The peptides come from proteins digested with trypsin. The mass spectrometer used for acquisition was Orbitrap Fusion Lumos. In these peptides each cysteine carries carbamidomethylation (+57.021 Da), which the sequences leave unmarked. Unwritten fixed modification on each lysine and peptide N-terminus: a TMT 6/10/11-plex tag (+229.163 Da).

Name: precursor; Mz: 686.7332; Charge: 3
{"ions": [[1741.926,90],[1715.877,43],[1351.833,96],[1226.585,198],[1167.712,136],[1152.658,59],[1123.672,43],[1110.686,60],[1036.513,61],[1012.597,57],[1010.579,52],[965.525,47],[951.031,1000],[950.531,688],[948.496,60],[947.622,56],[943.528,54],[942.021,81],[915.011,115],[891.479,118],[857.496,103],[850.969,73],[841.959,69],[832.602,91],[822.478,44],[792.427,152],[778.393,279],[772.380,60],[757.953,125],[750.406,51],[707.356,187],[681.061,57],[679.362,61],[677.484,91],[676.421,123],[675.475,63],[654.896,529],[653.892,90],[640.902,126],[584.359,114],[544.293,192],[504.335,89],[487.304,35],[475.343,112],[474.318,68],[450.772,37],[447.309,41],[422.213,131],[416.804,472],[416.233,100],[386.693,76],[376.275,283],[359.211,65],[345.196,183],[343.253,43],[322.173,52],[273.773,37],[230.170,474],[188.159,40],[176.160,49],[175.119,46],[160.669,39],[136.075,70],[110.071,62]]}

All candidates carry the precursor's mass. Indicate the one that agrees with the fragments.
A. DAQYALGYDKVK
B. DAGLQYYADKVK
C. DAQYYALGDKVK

A, sequence DAQYALGYDKVK.

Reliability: 99%
Peak annotations: 136.075 = immonium Y, 230.170 = intact tag, 345.196 = b1, 376.275 = y1, 416.233 = b2, 416.804 = y3++, 474.318 = y4++, 475.343 = y2, 544.293 = b3, 584.359 = y6++, 640.902 = y7++, 676.421 = y8++, 679.362 = a4, 681.061 = p-NH3+++, 707.356 = b4, 757.953 = y9++, 778.393 = b5, 792.427 = b10++, 832.602 = y3, 841.959 = b11++, 857.496 = y11++, 891.479 = b6, 947.622 = y4, 948.496 = b7, 1110.686 = y5, 1167.712 = y6, 1226.585 = b9, 1351.833 = y8